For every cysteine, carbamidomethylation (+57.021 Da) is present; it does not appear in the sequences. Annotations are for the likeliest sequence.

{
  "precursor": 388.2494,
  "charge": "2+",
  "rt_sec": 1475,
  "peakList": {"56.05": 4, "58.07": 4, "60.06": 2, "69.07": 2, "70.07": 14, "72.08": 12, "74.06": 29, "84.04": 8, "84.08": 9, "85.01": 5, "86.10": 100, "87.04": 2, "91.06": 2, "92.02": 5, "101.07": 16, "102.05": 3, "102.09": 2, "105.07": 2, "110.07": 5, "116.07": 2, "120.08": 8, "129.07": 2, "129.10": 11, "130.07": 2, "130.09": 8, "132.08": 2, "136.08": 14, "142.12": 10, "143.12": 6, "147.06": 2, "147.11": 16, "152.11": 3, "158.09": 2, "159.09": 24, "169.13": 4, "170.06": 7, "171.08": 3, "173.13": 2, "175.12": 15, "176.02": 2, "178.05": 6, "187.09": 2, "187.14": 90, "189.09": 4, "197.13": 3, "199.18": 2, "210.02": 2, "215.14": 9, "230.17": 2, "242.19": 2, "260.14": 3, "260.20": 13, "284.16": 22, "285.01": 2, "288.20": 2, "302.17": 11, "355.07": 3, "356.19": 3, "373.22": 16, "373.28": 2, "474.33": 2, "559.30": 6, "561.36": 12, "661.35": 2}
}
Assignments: imm. L/I at 86.10 | a2 at 187.14 | a1 at 74.06 | b3-H2O at 284.16 | y1 at 147.11 | y5 at 561.36 | b3 at 302.17 | y1-H2O at 129.10 | imm. K-NH3 at 84.08 | b2 at 215.14 | y1-NH3 at 130.09 | b2-H2O at 197.13 | y4 at 474.33
Peptide: TLSILTK (0.20) / TLSLLTK (0.20) / TISILTK (0.20)
Neutral mass: 774.484 Da

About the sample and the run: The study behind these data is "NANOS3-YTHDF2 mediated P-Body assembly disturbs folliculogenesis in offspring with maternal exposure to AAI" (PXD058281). Sample origin: Mus musculus. Sample conditions: extract: DDX6 immunoprecipitation. Protease used: trypsin. Mass spectrometer: Q Exactive HF. Fragmentation method: HCD.